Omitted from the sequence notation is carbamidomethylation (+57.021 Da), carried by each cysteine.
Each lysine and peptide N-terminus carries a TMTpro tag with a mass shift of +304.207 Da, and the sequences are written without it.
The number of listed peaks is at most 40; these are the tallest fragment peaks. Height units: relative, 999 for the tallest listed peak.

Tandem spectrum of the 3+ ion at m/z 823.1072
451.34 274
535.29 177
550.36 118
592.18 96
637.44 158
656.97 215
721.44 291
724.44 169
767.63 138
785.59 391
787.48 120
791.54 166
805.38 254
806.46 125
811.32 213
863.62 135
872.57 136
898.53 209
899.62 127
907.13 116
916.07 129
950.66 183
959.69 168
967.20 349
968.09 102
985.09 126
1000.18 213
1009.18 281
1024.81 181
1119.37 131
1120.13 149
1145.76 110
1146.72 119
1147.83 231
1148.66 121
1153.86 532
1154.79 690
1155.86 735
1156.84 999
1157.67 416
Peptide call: N(deam)DKSEEEQSSSSVK (strong)
Modifications: deamidation on N1
Elemental formula: C84[13C]21H174N20[15N]6O40
Monoisotopic mass: 2466.2907 Da
Precursor error: +3.7 ppm
Explained intensity: 40%
Bond coverage: 9 of 13
Species: Homo sapiens
Neutral mass: 2466.300 Da
Order not shown by the fragments: K3-E6
Interpreted peaks:
451.34: y1
535.29: b2
550.36: y2
637.44: y3
656.97: b6(2+)
721.44: b7(2+)
724.44: y4
785.59: b8(2+)
863.62: b10-18(2+)
872.57: b10(2+)
898.53: y6
899.62: y6 iso1
907.13: b11-18(2+)
916.07: b11(2+)
959.69: b12(2+)
967.20: y12(2+)
1000.18: b13-18(2+)
1009.18: b13(2+)
1024.81: y13(2+)

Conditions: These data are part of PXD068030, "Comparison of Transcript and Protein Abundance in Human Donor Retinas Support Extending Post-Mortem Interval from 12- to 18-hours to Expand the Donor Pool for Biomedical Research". Sample source (organism): Homo sapiens. Conditions of this sample: material: retina (macular punch inferior to fovea); mixed in multiplex: post-mortem interval 12 h and 18 h, 7 donors; fraction: high pH fraction 21% acetonitrile. Digestion enzyme: trypsin. The peptide ions were fragmented by CID; the mass spectrometer was Orbitrap Eclipse. Fragment masses are of low resolution, good to about 0.5 m/z.